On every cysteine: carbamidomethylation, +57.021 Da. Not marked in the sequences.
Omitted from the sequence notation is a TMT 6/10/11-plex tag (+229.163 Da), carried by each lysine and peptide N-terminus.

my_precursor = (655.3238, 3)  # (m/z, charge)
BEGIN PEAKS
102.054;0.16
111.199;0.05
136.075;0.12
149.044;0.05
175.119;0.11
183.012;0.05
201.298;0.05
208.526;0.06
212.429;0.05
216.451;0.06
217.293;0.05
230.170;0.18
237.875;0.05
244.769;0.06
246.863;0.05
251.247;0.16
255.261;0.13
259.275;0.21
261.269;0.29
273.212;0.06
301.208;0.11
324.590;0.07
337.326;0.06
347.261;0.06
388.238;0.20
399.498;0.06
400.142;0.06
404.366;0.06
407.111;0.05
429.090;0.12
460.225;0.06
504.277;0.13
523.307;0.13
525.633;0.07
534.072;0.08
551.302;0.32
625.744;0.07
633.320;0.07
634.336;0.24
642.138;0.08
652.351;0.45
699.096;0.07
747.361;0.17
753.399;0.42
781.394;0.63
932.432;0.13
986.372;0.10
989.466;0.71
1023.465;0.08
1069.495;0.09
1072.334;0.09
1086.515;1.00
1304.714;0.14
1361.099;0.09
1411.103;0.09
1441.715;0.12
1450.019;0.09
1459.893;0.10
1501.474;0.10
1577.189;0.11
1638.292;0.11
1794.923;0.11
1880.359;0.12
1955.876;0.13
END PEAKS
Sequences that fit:
- ASYTEPPGGQNESLER [99%]
Elemental formula: C80[13C]4H131N22[15N]O31
Theoretical neutral mass: 1962.9486 Da
Intensity explained: 58%
Backbone bonds with an ion: 12 of 15
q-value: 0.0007
Source protein: Epidermal growth factor receptor kinase substrate 8 (MGAL_10B049922, A0A8B6GM96)
Residues: 217-232
Protein's organism: Mytilus galloprovincialis
Observed mass: 1962.950 Da
Peaks accounted for:
BEGIN PEAKS
102.054;0.16 = Imm-E
111.199;0.05 = ?
136.075;0.12 = Imm-Y
149.044;0.05 = ?
175.119;0.11 = y1
183.012;0.05 = ?
201.298;0.05 = ?
208.526;0.06 = ?
212.429;0.05 = ?
216.451;0.06 = ?
217.293;0.05 = ?
230.170;0.18 = intact tag
237.875;0.05 = ?
244.769;0.06 = ?
246.863;0.05 = ?
251.247;0.16 = ?
255.261;0.13 = ?
259.275;0.21 = ?
261.269;0.29 = ?
273.212;0.06 = a1
301.208;0.11 = b1
324.590;0.07 = ?
337.326;0.06 = ?
347.261;0.06 = ?
388.238;0.20 = b2
399.498;0.06 = ?
400.142;0.06 = ?
404.366;0.06 = ?
407.111;0.05 = ?
429.090;0.12 = ?
460.225;0.06 = ?
504.277;0.13 = y4
523.307;0.13 = a3
525.633;0.07 = ?
534.072;0.08 = ?
551.302;0.32 = b3
625.744;0.07 = ?
633.320;0.07 = y5
634.336;0.24 = b4-H2O
642.138;0.08 = ?
652.351;0.45 = b4
699.096;0.07 = ?
747.361;0.17 = y6
753.399;0.42 = a5
781.394;0.63 = b5
932.432;0.13 = y8
986.372;0.10 = ?
989.466;0.71 = y9
1023.465;0.08 = ?
1069.495;0.09 = y10-NH3
1072.334;0.09 = ?
1086.515;1.00 = y10
1304.714;0.14 = ?
1361.099;0.09 = ?
1411.103;0.09 = ?
1441.715;0.12 = ?
1450.019;0.09 = ?
1459.893;0.10 = ?
1501.474;0.10 = ?
1577.189;0.11 = ?
1638.292;0.11 = ?
1794.923;0.11 = ?
1880.359;0.12 = ?
1955.876;0.13 = ?
END PEAKS

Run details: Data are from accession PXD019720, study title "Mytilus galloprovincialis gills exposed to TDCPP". The analysed material came from Mytilus galloprovincialis. Experimental condition: run type: fraction series; material: gills; mixed conditions: control, solvent control (acetone) and TDCPP 10 µg/L at 7 and 28 days; extract: high pH reversed-phase peptide fraction; fraction: fraction 1. Protein cleavage by trypsin. The instrument in this experiment was LTQ Orbitrap Elite.